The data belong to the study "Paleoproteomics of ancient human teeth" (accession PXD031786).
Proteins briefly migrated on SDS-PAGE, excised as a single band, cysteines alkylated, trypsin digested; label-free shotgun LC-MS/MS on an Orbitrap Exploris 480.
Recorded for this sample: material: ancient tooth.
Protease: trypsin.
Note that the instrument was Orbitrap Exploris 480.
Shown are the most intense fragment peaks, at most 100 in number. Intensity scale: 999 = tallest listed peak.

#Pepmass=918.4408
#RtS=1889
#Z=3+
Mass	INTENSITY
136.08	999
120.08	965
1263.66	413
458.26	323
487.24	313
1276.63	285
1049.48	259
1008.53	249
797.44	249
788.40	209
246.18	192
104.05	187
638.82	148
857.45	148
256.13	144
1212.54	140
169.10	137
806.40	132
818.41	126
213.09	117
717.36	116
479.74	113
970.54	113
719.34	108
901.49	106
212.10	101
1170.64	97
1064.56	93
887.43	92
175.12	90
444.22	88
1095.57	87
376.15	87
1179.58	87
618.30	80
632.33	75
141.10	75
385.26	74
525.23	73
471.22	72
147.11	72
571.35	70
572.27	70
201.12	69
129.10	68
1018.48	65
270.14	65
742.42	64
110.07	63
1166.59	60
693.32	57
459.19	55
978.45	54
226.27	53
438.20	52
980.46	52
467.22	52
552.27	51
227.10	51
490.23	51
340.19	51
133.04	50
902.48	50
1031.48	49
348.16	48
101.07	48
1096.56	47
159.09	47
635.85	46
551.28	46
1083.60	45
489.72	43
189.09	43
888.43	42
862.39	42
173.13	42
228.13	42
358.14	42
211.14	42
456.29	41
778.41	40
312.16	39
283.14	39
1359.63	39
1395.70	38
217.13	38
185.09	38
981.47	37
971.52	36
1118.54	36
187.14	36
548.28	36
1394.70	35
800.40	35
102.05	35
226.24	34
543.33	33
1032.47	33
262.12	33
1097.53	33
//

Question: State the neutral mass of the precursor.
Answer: It is 2752.301 Da, since (m/z − 1.00728) × 3 gives that value.

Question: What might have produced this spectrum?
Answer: TPMEIFVC(+57.02)AYFMPASPNPELPDVK - near certain, 99%

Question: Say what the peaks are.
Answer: [(102.05, "Imm-E"), (104.05, "Imm-M"), (120.08, "Imm-F"), (129.10, "y1-H2O"), (133.04, "Imm-C(cam)"), (136.08, "Imm-Y"), (141.10, "internal-PA-CO"), (147.11, "y1"), (169.10, "internal-PA"), (185.09, "internal-SP"), (211.14, "internal-LP"), (212.10, "internal-PN"), (213.09, "internal-PD"), (227.10, "internal-PE"), (246.18, "y2"), (256.13, "internal-PAS"), (312.16, "internal-PDV"), (340.19, "internal-PEL"), (358.14, "internal-PME"), (438.20, "internal-PNPE"), (458.26, "y4"), (459.19, "b4"), (467.22, "internal-PASPN"), (548.28, "y10^2"), (551.28, "internal-PNPEL"), (571.35, "y5"), (632.33, "y12^2"), (719.34, "b6"), (797.44, "y7"), (800.40, "b7-H2O"), (818.41, "b7"), (888.43, "y16^2"), (978.45, "b8"), (1008.53, "y9"), (1031.48, "b9-H2O"), (1049.48, "b9"), (1095.57, "y10"), (1166.59, "y11"), (1212.54, "b10"), (1263.66, "y12"), (1394.70, "y13"), (1395.70, "y13 iso1")]
Apparently also in the isolation window: STVSLTC(+57.02)MVTSFYPDYIAVEWQR, 3+, precursor 918.44. Ions: y1 175.12, b2 189.09, y4 618.30, y5 717.36, y6 788.40, y7 901.49, y8 1064.56, y9 1179.58, y10 1276.63